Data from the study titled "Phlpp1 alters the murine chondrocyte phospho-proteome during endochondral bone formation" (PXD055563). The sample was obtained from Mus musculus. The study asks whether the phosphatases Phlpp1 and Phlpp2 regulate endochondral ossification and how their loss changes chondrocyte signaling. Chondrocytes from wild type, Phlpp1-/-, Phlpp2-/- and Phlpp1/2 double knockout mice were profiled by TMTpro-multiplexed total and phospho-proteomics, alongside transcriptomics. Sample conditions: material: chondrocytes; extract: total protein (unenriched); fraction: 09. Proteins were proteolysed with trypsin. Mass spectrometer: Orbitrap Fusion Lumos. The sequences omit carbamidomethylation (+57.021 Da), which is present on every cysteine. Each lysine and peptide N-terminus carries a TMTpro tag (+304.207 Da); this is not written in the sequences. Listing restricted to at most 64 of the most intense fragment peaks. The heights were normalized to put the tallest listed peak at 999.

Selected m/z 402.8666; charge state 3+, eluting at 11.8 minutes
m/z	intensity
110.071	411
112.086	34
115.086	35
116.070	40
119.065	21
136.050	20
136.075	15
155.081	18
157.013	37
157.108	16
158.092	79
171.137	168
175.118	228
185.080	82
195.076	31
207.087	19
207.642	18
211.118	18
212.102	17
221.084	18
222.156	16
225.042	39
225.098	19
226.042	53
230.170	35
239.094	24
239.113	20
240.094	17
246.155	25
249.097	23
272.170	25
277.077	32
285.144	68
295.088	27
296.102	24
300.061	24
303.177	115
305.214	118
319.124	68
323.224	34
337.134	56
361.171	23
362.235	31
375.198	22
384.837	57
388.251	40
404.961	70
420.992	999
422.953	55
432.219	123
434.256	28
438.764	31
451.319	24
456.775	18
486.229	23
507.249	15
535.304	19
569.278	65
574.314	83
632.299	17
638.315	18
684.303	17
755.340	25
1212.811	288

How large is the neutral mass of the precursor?
1205.578 Da, found by subtracting 1.00728 from the m/z and multiplying the difference by 3.

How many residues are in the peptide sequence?
Length: 8 residues.

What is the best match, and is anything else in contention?
  M[+15.9949]ADHEGAR	high, 99%

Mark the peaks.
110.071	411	imm(H)
112.086	34	imm(R-NH3)
115.086	35	?
116.070	40	?
119.065	21	?
136.050	20	?
136.075	15	?
155.081	18	?
157.013	37	?
157.108	16	y1-H2O
158.092	79	y1-NH3
171.137	168	?
175.118	228	y1
185.080	82	?
195.076	31	?
207.087	19	?
207.642	18	?
211.118	18	?
212.102	17	?
221.084	18	?
222.156	16	?
225.042	39	?
225.098	19	?
226.042	53	?
230.170	35	?
239.094	24	?
239.113	20	?
240.094	17	?
246.155	25	y2
249.097	23	?
272.170	25	?
277.077	32	?
285.144	68	y5++
295.088	27	?
296.102	24	?
300.061	24	?
303.177	115	y3
305.214	118	intact tag
319.124	68	?
323.224	34	?
337.134	56	?
361.171	23	?
362.235	31	?
375.198	22	?
384.837	57	?
388.251	40	?
404.961	70	?
420.992	999	?
422.953	55	?
432.219	123	y4
434.256	28	?
438.764	31	?
451.319	24	?
456.775	18	?
486.229	23	?
507.249	15	?
535.304	19	?
569.278	65	y5
574.314	83	b3-CH4SO
632.299	17	?
638.315	18	b3
684.303	17	y6
755.340	25	y7
1212.811	288	?

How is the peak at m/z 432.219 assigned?
The ion at m/z 432.219 is y4, corresponding to the last 4 residues (EGAR), charge 1+.

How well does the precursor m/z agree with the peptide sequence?
Theory gives m/z 402.8667; the error is then -0.3 ppm.

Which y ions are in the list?
y1, y2, y3, y4, y5, y6 and y7.

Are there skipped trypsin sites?
None present.